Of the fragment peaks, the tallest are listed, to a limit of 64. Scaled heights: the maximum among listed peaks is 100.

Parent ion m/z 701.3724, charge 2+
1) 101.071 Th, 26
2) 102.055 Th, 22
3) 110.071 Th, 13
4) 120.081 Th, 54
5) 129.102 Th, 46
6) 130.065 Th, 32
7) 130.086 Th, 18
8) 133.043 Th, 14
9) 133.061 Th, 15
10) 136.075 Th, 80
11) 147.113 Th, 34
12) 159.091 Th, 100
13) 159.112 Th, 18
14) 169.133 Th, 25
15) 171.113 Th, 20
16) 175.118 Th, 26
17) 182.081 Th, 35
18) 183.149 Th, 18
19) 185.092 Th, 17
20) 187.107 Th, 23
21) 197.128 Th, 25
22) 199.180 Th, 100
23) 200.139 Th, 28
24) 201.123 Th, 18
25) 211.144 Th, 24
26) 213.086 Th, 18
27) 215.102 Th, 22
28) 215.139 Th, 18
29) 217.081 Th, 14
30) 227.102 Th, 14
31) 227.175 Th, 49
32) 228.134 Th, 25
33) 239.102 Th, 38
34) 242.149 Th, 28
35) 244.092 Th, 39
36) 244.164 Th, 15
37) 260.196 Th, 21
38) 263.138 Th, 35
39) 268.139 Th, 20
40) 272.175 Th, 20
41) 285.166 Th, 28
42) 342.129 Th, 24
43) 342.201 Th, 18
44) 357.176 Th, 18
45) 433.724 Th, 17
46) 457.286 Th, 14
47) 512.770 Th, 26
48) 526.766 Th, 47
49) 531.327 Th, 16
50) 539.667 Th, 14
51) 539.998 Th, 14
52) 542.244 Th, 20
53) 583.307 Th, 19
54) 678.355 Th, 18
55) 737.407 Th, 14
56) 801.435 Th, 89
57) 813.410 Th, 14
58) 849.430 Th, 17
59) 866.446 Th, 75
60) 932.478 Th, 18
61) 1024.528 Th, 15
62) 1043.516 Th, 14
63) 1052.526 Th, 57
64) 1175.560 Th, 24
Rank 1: LLDQMPSLEDLK
ID confidence: very likely
Could also be: n/a
Mods: none
Chemical formula: C61H104N14O21S
Matched intensity: 27%
Bond coverage: 6 of 11
Protein: E3 ISG15--protein ligase HERC5 (HERC5, Q9UII4)
Position in protein: 796-807
Neutral mass: 1400.730 Da
Fragment annotation: imm. Q (101.071), imm. E (102.055), y1-H2O (129.102), y1-NH3 (130.086), y1 (147.113), a2 (199.180), b2 (227.175), y2 (260.196), b3 (342.201), int LDQ (357.176), int PSLED (542.244), y7 (801.435), y8 (932.478), y10 (1175.560)

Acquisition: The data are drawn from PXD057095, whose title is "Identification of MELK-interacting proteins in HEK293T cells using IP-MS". The sample was obtained from Homo sapiens. Conditions of this sample: strain: HEK293T; material: cell lysate; extract: anti-FLAG immunoprecipitate, 3×FLAG peptide eluate; time: 48 h after transfection. enzyme=trypsin. Instrument: Q Exactive HF, HCD.